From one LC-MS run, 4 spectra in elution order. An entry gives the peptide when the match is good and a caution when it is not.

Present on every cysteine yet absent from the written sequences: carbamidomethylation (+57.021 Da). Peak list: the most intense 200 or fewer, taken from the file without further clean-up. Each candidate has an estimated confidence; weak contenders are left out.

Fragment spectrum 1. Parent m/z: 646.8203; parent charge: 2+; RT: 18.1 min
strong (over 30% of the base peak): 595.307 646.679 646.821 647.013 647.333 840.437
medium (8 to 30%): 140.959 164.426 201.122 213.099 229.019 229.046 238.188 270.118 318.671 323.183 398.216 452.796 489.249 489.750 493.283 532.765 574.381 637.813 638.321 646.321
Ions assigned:
- 213.099: y2 +HG
- 270.118: y3 +G
- 398.216: y4 +K
- 840.437: y9
- 489.249: y10^2+ +H
- 532.765: y11^2+ +S
- 201.122: a2
- 637.813: prec-H2O^2+
- 646.821: prec^2+
- 323.183: int. KGH
- 489.750: y10^2+ M+1
Potential peptides:
- DLSHGSAQVKGHG (very strong, 99%)
Cleavages seen: 6 of 12

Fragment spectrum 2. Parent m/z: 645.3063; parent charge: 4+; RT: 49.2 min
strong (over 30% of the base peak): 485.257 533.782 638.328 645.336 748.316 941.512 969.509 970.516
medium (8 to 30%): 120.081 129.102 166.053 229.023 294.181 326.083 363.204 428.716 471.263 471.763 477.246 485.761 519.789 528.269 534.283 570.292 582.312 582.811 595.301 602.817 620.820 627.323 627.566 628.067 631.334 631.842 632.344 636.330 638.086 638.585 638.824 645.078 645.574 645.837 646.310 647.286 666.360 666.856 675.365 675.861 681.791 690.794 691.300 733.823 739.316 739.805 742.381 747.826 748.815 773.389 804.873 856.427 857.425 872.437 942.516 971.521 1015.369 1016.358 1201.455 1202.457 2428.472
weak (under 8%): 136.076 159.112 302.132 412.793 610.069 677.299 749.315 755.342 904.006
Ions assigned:
- 742.381: b6
- 856.427: b8 +GG
- 428.716: b8^2+
- 969.509: b9 +L
- 485.257: b9^2+
- 533.782: b10^2+ +P
- 582.312: b11^2+ +P
- 631.842: b12^2+ +V
- 675.365: b13^2+ +S
- 747.826: y14-H2O^2+
- 748.316: y14-NH3^2+
- 666.360: b13-H2O^2+
- 773.389: b15-H2O^2+
- 941.512: a9
- 294.181: int. PPV
- 302.132: int. SVD
- 485.761: b9^2+ M+1
- 534.283: b10^2+ M+1
- 582.811: b11^2+ M+1
- 632.344: b12^2+ M+1
- 666.856: b13-H2O^2+ M+1
- 675.861: b13^2+ M+1
- 748.815: y14-NH3^2+ M+1
- 749.315: y14-NH3^2+ M+2
- 857.425: b8 M+1
- 942.516: a9 M+1
- 970.516: b9 M+1
- 971.521: b9 M+2
Potential peptides:
- KRLNDN[+0.9840]GGLPPVSVDTEESHDSNP (moderate, 80%)
- KRLN[+0.9840]DNGGLPPVSVDTEESHDSNP (very weak, 10%)

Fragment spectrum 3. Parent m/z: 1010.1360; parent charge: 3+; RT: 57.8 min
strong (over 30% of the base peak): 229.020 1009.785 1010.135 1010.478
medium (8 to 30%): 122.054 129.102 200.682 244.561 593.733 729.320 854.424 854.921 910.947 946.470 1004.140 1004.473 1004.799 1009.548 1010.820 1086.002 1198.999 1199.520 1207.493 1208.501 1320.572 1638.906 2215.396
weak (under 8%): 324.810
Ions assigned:
- 1207.493: y10
- 1320.572: y11 +L
- 729.320: y12^2+ +H
- 854.424: b16^2+
- 910.947: b17^2+ +L
- 946.470: b18^2+ +A
- 1004.140: prec-NH3^3+
- 854.921: b16^2+ M+1
- 1004.473: prec-NH3^3+ M+1
- 1004.799: prec-NH3^3+ M+2
- 1208.501: y10 M+1
Potential peptides:
- KASTNIQDTEGNTPLHLACDEERVEEA via the M+1 peak (weak, 60%)
- something unlisted (weak, 40%)

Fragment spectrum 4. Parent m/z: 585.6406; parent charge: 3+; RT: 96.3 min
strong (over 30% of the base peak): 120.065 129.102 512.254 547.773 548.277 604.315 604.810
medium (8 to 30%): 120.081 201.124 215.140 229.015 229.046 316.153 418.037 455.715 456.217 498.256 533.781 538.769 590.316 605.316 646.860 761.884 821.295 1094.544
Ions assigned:
- 120.065: y1 +T
- 455.715: b9^2+
- 512.254: b10^2+ +I
- 1094.544: b11 +A
- 547.773: b11^2+
- 604.315: b12^2+ +L
- 761.884: b15^2+ +LSD
- 215.140: y2-H2O
- 538.769: b11-H2O^2+
- 201.124: int. LS
- 456.217: b9^2+ M+1
- 548.277: b11^2+ M+1
Potential peptides:
- KN[+0.9840]GGLGHMNIALLSDLT (moderate, 70%)
- KNGGLGHMN[+0.9840]IALLSDLT (very weak, 10%)
- something unlisted (very weak, 20%)

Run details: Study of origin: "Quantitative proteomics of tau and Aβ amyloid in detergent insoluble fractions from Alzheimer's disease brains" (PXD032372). The sample was sourced from Homo sapiens. Conditions of this sample: material: frontal cortex; clinical group: Alzheimer's disease. The peptides result from digestion with Lys-N. Peptides were fragmented with HCD and the spectra were recorded on Orbitrap Eclipse.